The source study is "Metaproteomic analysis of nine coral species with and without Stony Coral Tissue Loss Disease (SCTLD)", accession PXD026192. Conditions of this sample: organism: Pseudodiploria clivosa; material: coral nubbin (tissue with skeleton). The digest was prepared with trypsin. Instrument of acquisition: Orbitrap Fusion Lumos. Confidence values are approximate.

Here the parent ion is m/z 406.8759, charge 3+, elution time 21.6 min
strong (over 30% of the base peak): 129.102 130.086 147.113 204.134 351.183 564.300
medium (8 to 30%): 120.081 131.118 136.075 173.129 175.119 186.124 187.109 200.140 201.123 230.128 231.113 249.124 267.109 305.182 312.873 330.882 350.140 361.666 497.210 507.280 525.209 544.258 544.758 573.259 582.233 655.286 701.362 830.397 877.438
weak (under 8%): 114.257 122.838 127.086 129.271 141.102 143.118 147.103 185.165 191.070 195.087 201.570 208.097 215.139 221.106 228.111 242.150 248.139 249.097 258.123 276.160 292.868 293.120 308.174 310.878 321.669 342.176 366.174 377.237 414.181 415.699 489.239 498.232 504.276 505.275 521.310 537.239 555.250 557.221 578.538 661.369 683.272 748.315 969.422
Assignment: IQFEHGTTTGK
Certainty: secure
PTMs: none | Elemental formula: C53H83N15O18 | Calculated monoisotopic mass: 1217.6041 Da | Precursor error: +1.5 ppm | Matched intensity: 49% | Observed mass: 1217.606 Da | Stretches of unproven order: I1-Q2
Peak assignments:
| m/z | ion |
|---|---|
| 147.113 | y1 |
| 204.134 | y2 |
| 305.182 | y3 |
| 507.280 | y5 |
| 564.300 | y6 |
| 701.362 | y7 |
| 351.183 | y7^2 |
| 830.397 | y8 |
| 489.239 | y9^2 |
| 242.150 | b2 |
| 129.102 | y1-18 |
| 130.086 | y1-17 |
| 186.124 | y2-18 |
| 187.109 | y2-17 |
| 342.176 | y7-18^2 |
| 544.258 | y10-18^2 |
| 544.758 | y10-17^2 |
| 414.181 | int FEH |
| 120.081 | immonium F |